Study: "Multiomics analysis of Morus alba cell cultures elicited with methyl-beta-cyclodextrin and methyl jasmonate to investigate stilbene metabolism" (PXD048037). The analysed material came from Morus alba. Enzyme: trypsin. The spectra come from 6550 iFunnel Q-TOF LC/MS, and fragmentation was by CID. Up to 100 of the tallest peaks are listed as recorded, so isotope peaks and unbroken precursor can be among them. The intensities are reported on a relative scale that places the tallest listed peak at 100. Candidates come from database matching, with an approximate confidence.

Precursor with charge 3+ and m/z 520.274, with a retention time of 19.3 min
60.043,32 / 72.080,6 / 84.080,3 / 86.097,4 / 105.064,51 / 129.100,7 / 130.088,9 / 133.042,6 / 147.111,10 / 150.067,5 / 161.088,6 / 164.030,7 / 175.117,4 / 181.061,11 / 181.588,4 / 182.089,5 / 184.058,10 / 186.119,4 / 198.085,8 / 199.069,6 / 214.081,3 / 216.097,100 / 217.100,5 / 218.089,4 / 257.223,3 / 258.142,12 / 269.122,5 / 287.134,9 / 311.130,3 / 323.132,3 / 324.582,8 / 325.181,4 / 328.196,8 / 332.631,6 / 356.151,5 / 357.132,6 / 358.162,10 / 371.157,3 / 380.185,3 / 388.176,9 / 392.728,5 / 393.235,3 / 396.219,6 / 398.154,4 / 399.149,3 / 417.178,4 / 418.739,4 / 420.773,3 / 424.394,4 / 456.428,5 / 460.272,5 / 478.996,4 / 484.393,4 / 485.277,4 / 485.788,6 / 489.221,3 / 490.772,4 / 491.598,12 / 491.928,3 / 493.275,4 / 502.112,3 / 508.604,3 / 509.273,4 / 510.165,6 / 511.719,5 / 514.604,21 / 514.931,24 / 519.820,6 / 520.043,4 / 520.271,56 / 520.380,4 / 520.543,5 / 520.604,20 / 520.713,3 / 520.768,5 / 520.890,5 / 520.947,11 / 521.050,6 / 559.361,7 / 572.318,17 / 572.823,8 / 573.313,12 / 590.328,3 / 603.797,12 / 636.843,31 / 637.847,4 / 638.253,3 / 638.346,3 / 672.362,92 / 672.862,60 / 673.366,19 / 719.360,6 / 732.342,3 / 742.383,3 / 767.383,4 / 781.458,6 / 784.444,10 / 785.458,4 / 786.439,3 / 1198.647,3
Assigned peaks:
y1+	147.111
y4+	460.272
y7+	784.444
y7++	392.728
y9++	485.277
y11++	572.318
y12++	636.843
y13++	672.362
b2+	216.097
b3+	287.134
b8++	388.176
y1-H2O+	129.100
y1-NH3+	130.088
y2-H2O+	258.142
y3-H2O++	186.119
b2-H2O+	198.085
b2-NH3+	199.069
b3-H2O+	269.122
b4-NH3+	399.149
a1+	60.043
prec-NH3+++	514.604
prec+++	520.271
int(PQV)	325.181
int(PQVA)	396.219
int(PQVAIE)	638.346
imm(V)	72.080
imm(K-NH3)	84.080
imm(L/I)	86.097
b2+ M+1	217.100
prec+++ M+1	520.604
y11++ M+1	572.823
y13++ M+1	672.862
y13++ M+2	673.366
Likeliest peptide: SQAESSGKPQVAIEK [confident, 99%]
Theoretical neutral mass: 1557.7999 Da
Bonds covered: 7 of 14
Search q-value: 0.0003
Neutral mass: 1557.800 Da